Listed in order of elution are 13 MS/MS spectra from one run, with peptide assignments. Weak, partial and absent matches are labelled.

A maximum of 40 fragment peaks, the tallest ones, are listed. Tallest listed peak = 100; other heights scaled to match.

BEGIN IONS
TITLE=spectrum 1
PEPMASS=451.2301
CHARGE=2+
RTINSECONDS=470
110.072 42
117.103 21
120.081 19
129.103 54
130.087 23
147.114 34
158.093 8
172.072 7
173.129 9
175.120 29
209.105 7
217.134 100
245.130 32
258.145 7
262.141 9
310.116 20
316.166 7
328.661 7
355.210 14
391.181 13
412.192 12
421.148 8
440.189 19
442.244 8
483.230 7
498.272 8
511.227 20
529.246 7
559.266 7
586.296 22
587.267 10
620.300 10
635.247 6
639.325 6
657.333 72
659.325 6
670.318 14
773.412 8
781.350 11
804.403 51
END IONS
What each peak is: 110.072 (Imm-H), 120.081 (Imm-F), 129.103 (y1-H2O), 130.087 (y1-NH3), 147.114 (y1), 209.105 (int HA), 217.134 (a2), 245.130 (b2), 316.166 (b3), 355.210 (y3), 442.244 (y4), 529.246 (b6-H2O), 586.296 (y6), 639.325 (y7-H2O), 657.333 (y7), 804.403 (y8)
Proposed peptide: PFAGSSHAK (prob. 0.99)
Cleavages seen: 6 of 8
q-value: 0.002
Residues whose order the peaks leave open: G4-S5, H7-A8

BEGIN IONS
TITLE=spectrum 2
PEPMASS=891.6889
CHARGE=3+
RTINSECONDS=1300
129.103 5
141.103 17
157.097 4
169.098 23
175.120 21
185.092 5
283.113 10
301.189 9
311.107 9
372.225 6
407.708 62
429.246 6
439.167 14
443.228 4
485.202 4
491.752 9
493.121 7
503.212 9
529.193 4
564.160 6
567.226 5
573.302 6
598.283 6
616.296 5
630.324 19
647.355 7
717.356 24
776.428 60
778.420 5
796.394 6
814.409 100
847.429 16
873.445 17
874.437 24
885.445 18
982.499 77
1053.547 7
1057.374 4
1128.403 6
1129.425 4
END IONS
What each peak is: 129.103 (y1-H2O), 141.103 (int AP-CO), 157.097 (int PS-CO), 169.098 (int AP), 185.092 (int PS), 301.189 (y3), 372.225 (y4), 407.708 (y10^2+), 429.246 (y5), 443.228 (y11^2+), 491.752 (y12^2+), 493.121 (int M[Oxidation]DDD), 573.302 (y7), 630.324 (y8), 717.356 (y9), 796.394 (y10-H2O), 814.409 (y10), 885.445 (y11), 982.499 (y12), 1057.374 (b11), 1128.403 (b12)
Proposed peptide: M[Dioxidation]YQGAGGDMGGAM[Oxidation]DDDAPAPSGGSGAGPK (prob. 0.20) / MYQGAGGDM[Dioxidation]GGAM[Oxidation]DDDAPAPSGGSGAGPK (prob. 0.20)
The site of the modification is ambiguous.

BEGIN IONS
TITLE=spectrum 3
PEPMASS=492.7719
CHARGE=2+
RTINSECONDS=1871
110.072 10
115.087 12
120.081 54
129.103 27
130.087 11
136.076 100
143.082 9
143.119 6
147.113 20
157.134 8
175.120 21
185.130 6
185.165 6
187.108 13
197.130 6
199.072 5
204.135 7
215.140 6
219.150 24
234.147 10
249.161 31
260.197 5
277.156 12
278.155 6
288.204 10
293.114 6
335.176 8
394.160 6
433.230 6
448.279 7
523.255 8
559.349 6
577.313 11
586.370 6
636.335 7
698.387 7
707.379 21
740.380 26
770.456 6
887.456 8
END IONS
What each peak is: 129.103 (y1-H2O), 130.087 (y1-NH3), 136.076 (Imm-Y), 147.113 (y1), 249.161 (a2), 277.156 (b2), 278.155 (y2), 523.255 (y5), 636.335 (y6), 707.379 (y7)
Proposed peptide: YLALASSMK isolated at M+1 (prob. 0.90)
Cleavages seen: 5 of 8
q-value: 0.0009
Residues whose order the peaks leave open: Y1-L2, A5-S7

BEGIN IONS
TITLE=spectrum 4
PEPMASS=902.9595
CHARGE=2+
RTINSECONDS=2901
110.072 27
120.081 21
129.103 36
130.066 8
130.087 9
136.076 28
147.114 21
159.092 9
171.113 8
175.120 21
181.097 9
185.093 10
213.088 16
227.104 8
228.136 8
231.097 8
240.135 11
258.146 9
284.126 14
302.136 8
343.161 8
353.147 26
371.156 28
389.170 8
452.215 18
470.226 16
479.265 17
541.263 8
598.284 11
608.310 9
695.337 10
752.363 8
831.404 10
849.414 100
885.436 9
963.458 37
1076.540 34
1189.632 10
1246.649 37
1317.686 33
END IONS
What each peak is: 120.081 (Imm-F), 129.103 (y1-H2O), 130.087 (y1-NH3), 147.114 (y1), 171.113 (int VA), 213.088 (b2-H2O), 228.136 (int IN), 231.097 (b2), 258.146 (y2-NH3), 284.126 (b3-H2O), 302.136 (b3), 371.156 (b4-H2O), 389.170 (b4), 470.226 (b5-H2O), 479.265 (y4), 541.263 (b6-H2O), 598.284 (b7-H2O), 608.310 (y5), 695.337 (y6), 752.363 (y7), 831.404 (y8-H2O), 849.414 (y8), 963.458 (y9), 1076.540 (y10), 1189.632 (y11), 1246.649 (y12), 1317.686 (y13)
Proposed peptide: ETASVAGIINPGSEGFQK (prob. 0.75)

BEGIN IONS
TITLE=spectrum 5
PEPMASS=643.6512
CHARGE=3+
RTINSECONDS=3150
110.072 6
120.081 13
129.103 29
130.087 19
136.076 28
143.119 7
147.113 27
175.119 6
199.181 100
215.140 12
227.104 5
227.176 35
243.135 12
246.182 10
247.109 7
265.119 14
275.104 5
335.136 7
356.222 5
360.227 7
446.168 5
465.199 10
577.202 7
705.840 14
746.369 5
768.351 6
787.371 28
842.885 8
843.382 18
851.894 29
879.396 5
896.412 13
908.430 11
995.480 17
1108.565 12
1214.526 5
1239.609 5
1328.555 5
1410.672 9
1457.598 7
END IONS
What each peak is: 129.103 (y1-H2O), 130.087 (y1-NH3), 136.076 (Imm-Y), 147.113 (y1), 199.181 (a2), 215.140 (int LE-CO), 227.176 (b2), 243.135 (int LE), 246.182 (y2), 335.136 (int YGN), 356.222 (b3), 360.227 (y3), 705.840 (y12^2+), 768.351 (y6), 787.371 (y13^2+), 842.885 (y14-H2O^2+), 843.382 (y14-NH3^2+), 851.894 (y14^2+), 896.412 (y7), 908.430 (y15^2+), 995.480 (y8), 1108.565 (y9), 1239.609 (y10), 1410.672 (y12)
Proposed peptide: LLEYGNMLVQEQENVK plus a sodium ion in place of a proton (+21.982 Da), site not determined (prob. 0.90)

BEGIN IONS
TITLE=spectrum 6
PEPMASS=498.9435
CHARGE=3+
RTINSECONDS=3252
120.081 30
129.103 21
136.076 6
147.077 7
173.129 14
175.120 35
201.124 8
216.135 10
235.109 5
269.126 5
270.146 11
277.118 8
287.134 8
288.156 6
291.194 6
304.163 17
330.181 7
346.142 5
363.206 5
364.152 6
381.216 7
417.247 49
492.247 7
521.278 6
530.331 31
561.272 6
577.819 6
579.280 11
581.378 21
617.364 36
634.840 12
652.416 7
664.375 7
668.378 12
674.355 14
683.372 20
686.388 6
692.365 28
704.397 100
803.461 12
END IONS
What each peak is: 120.081 (Imm-F), 173.129 (int SL-CO), 175.120 (y1), 201.124 (int SL), 216.135 (b2), 277.118 (int FE), 287.134 (y2-NH3), 304.163 (y2), 346.142 (int FES-H2O), 363.206 (b3), 364.152 (int FES), 417.247 (y3), 492.247 (b4), 530.331 (y4), 561.272 (b5-H2O), 579.280 (b5), 674.355 (b6-H2O), 692.365 (b6)
Proposed peptide: SKFESLVGNLIER isolated at M+3 (prob. 0.50) / SKFESLVGN[Deamidated]LIER isolated at M+2 (prob. 0.30) / SKFESLVNGLIER isolated at M+3 (prob. 0.10)

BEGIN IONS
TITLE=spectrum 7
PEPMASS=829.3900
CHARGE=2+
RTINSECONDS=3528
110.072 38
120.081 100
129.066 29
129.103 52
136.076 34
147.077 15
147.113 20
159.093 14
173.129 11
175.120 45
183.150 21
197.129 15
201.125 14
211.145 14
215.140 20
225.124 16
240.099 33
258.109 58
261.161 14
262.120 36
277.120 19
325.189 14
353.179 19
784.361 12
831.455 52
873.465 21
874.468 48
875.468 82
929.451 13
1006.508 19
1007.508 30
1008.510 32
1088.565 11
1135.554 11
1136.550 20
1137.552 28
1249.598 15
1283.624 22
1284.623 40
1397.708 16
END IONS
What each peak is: 120.081 (Imm-F), 129.103 (y1-H2O), 136.076 (Imm-Y), 147.113 (y1), 262.120 (b2), 1249.598 (y11)
Proposed peptide: FNFPEN[Deamidated]GVELYAEK (prob. 0.30)

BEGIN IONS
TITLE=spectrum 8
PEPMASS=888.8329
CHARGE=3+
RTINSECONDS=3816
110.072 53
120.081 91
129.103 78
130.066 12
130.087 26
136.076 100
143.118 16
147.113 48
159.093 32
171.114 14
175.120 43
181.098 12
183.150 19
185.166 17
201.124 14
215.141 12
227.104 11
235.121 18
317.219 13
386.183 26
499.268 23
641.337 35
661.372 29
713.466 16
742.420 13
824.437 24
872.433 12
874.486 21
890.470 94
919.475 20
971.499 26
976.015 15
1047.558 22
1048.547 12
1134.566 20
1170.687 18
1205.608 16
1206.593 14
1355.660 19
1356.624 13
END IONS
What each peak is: 110.072 (Imm-H), 120.081 (Imm-F), 129.103 (y1-H2O), 130.087 (y1-NH3), 147.113 (y1), 317.219 (y3), 641.337 (b12^2+), 713.466 (y7), 919.475 (b17^2+), 976.015 (b18^2+), 1047.558 (b10), 1170.687 (y11)
Proposed peptide: KAGQSIESVFPHLVTQDLPSLVAVK isolated at M+1 (prob. 0.90)
Cleavages seen: 7 of 24
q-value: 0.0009
Residues whose order the peaks leave open: K1-F10, P11-H12, L13-V14, T15-D17, P19-V22, A23-V24

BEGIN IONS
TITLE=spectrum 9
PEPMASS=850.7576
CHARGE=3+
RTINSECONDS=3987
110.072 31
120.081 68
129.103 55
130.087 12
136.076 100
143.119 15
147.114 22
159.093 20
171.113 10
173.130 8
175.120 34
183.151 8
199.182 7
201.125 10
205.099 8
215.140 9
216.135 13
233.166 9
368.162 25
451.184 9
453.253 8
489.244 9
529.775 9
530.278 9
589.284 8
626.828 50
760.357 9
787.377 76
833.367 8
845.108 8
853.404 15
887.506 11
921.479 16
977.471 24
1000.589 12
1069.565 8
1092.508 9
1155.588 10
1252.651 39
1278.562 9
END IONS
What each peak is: 110.072 (Imm-H), 120.081 (Imm-F), 136.076 (Imm-Y), 143.119 (int GI-CO), 171.113 (int GI), 175.120 (y1), 205.099 (b2), 368.162 (b3), 529.775 (y10^2+), 530.278 (y10^2+ isotope), 626.828 (y12^2+), 921.479 (y9), 1155.588 (y11), 1252.651 (y12)
Proposed peptide: FGYLLEALDM[Oxidation]GAPPHGGIAYGLDR isolated at M+1 (prob. 0.90)
Cleavages seen: 7 of 23
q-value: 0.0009
Residues whose order the peaks leave open: F1-G2, L4-A12, G16-D23

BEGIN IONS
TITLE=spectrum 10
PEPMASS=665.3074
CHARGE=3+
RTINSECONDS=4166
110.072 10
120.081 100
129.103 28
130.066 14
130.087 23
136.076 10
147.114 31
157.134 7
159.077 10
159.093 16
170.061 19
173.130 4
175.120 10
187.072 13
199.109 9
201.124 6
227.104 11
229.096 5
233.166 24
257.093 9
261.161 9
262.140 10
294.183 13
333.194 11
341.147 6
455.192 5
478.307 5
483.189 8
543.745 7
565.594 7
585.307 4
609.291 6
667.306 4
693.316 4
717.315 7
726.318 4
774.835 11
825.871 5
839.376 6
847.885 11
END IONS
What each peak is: 120.081 (Imm-F), 129.103 (y1-H2O), 130.087 (y1-NH3), 147.114 (y1), 159.077 (a2), 187.072 (b2), 199.109 (int PE-CO), 227.104 (int PE), 262.140 (y2), 341.147 (int PEN), 565.594 (y15^3+), 609.291 (y5), 726.318 (y13-NH3^2+), 839.376 (y15-NH3^2+), 847.885 (y15^2+)
Proposed peptide: DAIPENLPPLTADFAEDK with a calcium ion in place of two protons (+37.947 Da); the site is not settled (prob. 0.40)

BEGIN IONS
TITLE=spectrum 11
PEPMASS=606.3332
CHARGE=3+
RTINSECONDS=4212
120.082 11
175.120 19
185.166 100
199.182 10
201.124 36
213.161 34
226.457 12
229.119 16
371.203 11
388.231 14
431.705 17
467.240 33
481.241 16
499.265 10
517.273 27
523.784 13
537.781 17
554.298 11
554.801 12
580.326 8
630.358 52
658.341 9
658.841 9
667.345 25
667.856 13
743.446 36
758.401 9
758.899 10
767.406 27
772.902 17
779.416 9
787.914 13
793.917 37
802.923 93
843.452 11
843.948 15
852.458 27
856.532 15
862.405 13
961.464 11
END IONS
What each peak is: 175.120 (y1), 185.166 (a2), 201.124 (int SL), 213.161 (b2), 371.203 (y3-NH3), 388.231 (y3), 499.265 (y4-H2O), 517.273 (y4), 630.358 (y5), 658.341 (y12-H2O^2+), 658.841 (y12-NH3^2+), 667.345 (y12^2+), 743.446 (y6), 758.401 (y14-H2O^2+), 758.899 (y14-NH3^2+), 767.406 (y14^2+), 793.917 (y15-H2O^2+), 802.923 (y15^2+), 843.452 (y16-H2O^2+), 843.948 (y16-NH3^2+), 852.458 (y16^2+), 856.532 (y7), 862.405 (b9), 961.464 (b10)
Proposed peptide: LVASLPEGGVLLLENVR with a calcium ion in place of two protons (+37.947 Da) (unlocalised) (prob. 0.90)

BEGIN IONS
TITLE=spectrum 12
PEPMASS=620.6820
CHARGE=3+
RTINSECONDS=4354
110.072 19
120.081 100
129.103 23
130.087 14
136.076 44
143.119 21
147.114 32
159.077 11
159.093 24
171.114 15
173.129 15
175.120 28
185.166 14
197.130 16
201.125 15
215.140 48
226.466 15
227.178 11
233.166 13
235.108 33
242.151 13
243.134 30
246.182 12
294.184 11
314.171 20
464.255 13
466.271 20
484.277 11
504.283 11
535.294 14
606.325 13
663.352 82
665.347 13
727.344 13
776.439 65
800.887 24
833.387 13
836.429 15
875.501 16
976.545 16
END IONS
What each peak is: 129.103 (y1-H2O), 130.087 (y1-NH3), 143.119 (int LG-CO), 147.114 (y1), 159.077 (int AS), 171.114 (int LG), 173.129 (int TV-CO), 201.125 (int TV), 215.140 (a2), 242.151 (int ALG), 243.134 (b2), 246.182 (y2), 314.171 (b3), 464.255 (y4), 466.271 (b5-H2O), 484.277 (b5), 535.294 (y5), 606.325 (y6), 663.352 (y7), 776.439 (y8), 875.501 (y9), 976.545 (y10)
Proposed peptide: ELALGLASQTVLGAASMVK isolated at M+1 (prob. 0.99)
Cleavages seen: 12 of 18
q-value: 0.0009
Residues whose order the peaks leave open: E1-L2, L4-G5, L6-Q9, S16-M17

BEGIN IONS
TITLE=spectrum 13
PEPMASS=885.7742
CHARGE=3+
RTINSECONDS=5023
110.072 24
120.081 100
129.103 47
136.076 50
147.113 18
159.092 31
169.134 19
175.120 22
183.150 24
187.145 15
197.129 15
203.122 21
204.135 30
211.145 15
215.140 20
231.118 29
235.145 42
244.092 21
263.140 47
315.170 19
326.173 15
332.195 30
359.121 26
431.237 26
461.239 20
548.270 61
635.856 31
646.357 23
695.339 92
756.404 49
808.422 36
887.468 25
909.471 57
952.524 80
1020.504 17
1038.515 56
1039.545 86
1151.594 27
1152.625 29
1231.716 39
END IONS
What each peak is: 120.081 (Imm-F), 129.103 (y1-H2O), 136.076 (Imm-Y), 147.113 (y1), 159.092 (Imm-W), 187.145 (int TL-CO), 197.129 (int TL-H2O), 204.135 (y2), 215.140 (int TL), 235.145 (a2), 244.092 (int DQ), 263.140 (b2), 315.170 (y3-NH3), 332.195 (y3), 359.121 (int DQD), 461.239 (y4), 548.270 (y5), 646.357 (b6), 695.339 (y6), 808.422 (y7), 909.471 (y8), 1020.504 (y9-H2O), 1038.515 (y9), 1151.594 (y10)
Proposed peptide: VYVGNLAW[Oxidation]GVDQDALETLFSEQGK (prob. 0.35)

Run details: Protease for the digest: trypsin. Precursor fragmentation: HCD.